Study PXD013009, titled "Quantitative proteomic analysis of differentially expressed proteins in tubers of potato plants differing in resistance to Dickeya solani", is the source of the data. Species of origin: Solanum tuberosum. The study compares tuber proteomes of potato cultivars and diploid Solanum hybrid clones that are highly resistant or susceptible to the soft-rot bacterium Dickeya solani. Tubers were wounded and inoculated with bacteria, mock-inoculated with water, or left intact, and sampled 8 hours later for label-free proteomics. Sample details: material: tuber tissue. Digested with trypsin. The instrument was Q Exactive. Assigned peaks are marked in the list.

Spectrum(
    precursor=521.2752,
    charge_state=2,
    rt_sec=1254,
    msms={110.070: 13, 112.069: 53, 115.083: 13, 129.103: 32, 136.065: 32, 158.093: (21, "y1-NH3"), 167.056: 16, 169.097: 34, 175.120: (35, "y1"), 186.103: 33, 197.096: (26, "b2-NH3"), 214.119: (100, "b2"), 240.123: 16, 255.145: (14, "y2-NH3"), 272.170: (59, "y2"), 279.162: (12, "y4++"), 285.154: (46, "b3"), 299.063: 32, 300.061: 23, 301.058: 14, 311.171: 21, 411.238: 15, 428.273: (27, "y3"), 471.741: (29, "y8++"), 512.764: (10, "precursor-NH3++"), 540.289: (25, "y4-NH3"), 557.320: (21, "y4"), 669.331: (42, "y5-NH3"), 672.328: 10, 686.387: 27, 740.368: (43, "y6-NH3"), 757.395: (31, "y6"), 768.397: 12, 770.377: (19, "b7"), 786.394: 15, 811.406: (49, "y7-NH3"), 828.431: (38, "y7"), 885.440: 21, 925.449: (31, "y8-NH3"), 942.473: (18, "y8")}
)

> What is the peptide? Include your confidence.
VNAAEERPR 0.99